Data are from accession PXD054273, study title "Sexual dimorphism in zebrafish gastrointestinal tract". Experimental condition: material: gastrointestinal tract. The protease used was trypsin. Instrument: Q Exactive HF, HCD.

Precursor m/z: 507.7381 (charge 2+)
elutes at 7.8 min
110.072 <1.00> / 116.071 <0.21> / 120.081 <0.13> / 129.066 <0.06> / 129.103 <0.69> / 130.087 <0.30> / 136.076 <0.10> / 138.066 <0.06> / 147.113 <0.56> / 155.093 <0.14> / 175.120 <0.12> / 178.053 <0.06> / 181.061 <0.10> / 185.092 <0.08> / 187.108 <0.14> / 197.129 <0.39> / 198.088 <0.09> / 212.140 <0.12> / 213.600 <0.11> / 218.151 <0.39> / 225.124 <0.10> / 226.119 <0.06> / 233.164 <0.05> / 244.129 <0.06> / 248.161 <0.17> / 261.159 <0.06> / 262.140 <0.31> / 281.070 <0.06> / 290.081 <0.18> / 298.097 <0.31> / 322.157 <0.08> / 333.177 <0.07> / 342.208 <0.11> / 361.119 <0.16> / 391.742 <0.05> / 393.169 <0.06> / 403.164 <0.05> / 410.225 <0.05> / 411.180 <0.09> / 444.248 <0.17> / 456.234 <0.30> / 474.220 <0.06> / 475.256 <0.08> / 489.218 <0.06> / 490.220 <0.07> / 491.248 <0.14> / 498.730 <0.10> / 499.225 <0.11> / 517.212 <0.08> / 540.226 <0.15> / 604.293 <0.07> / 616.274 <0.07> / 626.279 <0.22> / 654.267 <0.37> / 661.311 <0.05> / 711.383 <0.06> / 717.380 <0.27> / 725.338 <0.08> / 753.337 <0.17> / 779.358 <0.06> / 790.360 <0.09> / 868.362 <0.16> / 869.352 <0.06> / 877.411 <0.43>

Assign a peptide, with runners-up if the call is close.
HC[+57.0215]LENVDK, probability 0.99

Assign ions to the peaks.
Imm-H 110.072
y1-H2O 129.103
y1-NH3 130.087
y1 147.113
y2-H2O 244.129
y2 262.140
b2 298.097
b3-H2O 393.169
internal C[+57.0215]LE 403.164
b3 411.180
y4 475.256
parent-H2O^2 498.730
parent-NH3^2 499.225
internal C[+57.0215]LEN 517.212
b4 540.226
y5 604.293
b5 654.267
y6 717.380
a6 725.338
b6 753.337
b7 868.362
y7 877.411

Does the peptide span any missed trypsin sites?
None.